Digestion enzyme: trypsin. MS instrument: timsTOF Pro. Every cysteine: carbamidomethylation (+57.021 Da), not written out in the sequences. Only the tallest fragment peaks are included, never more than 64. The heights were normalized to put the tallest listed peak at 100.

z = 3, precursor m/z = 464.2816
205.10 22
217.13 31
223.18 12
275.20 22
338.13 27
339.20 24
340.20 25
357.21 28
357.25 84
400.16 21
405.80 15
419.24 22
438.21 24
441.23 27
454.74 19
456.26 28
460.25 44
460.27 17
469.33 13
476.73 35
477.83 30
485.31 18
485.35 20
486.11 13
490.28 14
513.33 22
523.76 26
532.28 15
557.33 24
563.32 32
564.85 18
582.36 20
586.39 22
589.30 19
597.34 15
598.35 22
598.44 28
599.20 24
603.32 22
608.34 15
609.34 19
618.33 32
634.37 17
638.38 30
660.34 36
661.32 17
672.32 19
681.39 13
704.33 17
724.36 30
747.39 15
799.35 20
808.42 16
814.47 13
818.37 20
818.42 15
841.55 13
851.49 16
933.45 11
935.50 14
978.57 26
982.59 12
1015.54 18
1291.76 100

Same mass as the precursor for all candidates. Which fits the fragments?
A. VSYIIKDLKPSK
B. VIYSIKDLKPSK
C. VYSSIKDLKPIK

Select C (VYSSIKDLKPIK).

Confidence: 0.99
Fragment matches:
- y11, 1291.76
- y3, 357.25
- y5, 598.44
- y4, 485.35
- y10^2+, 564.85
- b5-H2O, 532.28
- y7, 841.55